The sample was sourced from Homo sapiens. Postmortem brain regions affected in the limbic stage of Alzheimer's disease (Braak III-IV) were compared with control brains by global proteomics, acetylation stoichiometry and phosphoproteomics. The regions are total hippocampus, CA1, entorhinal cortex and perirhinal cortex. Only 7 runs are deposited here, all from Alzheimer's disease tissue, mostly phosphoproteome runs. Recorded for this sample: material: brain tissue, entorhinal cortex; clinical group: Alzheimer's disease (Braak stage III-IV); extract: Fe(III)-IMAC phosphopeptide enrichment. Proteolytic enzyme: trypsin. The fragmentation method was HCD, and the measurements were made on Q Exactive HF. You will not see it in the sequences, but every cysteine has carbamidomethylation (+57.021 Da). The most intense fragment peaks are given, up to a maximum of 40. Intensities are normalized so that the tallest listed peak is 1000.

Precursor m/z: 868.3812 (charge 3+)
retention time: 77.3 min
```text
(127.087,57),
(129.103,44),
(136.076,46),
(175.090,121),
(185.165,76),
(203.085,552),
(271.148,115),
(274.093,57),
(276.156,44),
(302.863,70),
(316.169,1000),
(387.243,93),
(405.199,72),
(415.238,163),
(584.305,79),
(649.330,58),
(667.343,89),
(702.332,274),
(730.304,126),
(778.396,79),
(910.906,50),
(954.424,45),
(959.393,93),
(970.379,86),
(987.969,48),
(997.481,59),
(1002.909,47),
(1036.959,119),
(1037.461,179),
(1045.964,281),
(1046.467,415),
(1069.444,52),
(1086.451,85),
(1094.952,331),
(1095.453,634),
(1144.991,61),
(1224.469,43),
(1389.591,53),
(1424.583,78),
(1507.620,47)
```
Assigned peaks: 276.156 = y2+ +EK | 405.199 = y3+ +E | 702.332 = y6+ +PAE | 970.379 = y8+ +ST[Phospho] | 1069.444 = y9+ +V | 1424.583 = y12+ +PEE | 959.393 = y16++ | 1002.909 = y17++ +S | 1094.952 = y19++ +PS | 203.085 = b2+ +AM | 316.169 = b3+ +I | 415.238 = b4+ +V | 129.103 = y1-H2O+ | 1507.620 = y13-H3PO4+ | 1045.964 = y19-H3PO4++ | 175.090 = a2+ | 387.243 = a4+ | 584.305 = PSSPSK internal | 1046.467 = y19-H3PO4++ 13C | 1095.453 = y19++ 13C
Possible sequences:
- AMIVPSSPSKT[Phospho]PEEVST[Phospho]PAEEEK - 40%
- AMIVPSSPSKT[Phospho]PEEVS[Phospho]TPAEEEK - 35%
- AMIVPSSPS[Phospho]KTPEEVST[Phospho]PAEEEK - 10%
- AMIVPSSPS[Phospho]KTPEEVS[Phospho]TPAEEEK - 5%
The peaks do not settle the modification site.
Protein: Ankyrin-2 (ANK2, Q01484)